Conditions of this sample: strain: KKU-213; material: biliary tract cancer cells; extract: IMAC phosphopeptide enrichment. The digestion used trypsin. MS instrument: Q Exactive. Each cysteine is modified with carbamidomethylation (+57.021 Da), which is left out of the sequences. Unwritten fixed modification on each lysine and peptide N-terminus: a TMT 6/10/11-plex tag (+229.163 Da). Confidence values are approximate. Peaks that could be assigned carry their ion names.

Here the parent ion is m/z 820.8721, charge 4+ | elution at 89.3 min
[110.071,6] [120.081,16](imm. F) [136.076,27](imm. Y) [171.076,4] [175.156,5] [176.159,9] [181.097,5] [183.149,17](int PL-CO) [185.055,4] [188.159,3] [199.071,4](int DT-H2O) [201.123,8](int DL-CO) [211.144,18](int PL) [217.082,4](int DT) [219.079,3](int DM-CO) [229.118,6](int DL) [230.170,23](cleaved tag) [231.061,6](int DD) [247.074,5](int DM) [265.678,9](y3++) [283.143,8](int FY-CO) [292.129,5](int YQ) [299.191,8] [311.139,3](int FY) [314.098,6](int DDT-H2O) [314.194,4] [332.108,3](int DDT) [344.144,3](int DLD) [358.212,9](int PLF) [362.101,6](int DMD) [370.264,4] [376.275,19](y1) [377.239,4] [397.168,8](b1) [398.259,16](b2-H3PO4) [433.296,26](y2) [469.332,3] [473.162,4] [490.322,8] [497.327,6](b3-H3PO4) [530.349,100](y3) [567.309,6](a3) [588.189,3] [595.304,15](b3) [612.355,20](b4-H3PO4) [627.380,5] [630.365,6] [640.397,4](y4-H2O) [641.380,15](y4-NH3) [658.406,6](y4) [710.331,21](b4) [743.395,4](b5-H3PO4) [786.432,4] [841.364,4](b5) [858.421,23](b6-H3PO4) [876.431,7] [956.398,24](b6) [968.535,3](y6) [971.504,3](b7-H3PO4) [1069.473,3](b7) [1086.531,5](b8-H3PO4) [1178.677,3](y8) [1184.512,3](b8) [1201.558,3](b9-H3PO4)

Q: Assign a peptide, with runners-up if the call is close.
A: S(ph)VVDMDLDDTDDGDDNAPLFYQPGK
ID confidence: 0.99

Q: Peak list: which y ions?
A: y1, y2, y3, y4, y6 and y8.

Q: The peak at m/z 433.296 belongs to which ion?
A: Ion y2 is the peak at m/z 433.296: the last 2 residues (GK), charge 1+.

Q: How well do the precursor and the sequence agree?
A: The expected m/z is 820.8716, making the error +0.6 ppm.